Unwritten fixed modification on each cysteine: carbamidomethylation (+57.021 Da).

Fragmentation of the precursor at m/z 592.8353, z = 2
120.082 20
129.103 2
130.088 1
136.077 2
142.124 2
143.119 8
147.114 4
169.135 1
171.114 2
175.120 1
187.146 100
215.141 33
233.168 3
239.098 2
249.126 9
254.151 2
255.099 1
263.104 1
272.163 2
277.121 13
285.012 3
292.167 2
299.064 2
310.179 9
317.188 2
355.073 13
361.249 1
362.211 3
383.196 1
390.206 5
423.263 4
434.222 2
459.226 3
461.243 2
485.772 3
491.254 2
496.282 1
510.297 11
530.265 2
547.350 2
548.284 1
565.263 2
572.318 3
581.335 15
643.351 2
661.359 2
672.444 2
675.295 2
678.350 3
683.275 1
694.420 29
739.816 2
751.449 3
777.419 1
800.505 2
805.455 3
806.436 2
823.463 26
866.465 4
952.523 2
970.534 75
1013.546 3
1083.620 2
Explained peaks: 147.114 = y1 +K, 310.179 = y2 +Y, 423.263 = y3 +L, 510.297 = y4 +S, 581.335 = y5 +A, 694.420 = y6 +L, 823.463 = y7 +E, 970.534 = y8 +F, 485.772 = y8++, 1083.620 = y9 +L, 215.141 = b2 +TL, 362.211 = b3 +F, 491.254 = b4 +E, 129.103 = y1-H2O, 130.088 = y1-NH3, 292.167 = y2-H2O, 805.455 = y7-H2O, 806.436 = y7-NH3, 952.523 = y8-H2O, 187.146 = a2, 249.126 = internal FE-CO, 254.151 = internal LAS-H2O, 272.163 = internal LAS, 277.121 = internal FE, 390.206 = internal LFE, 461.243 = internal FELA, 120.082 = imm F, 136.077 = imm Y
First choice: TLFELASLYK - 0.99
Error: +6.0 ppm
Share of listed intensity explained: 82%
Organism: Homo sapiens

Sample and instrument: The sample comes from Homo sapiens. Spectra were acquired by HCD fragmentation.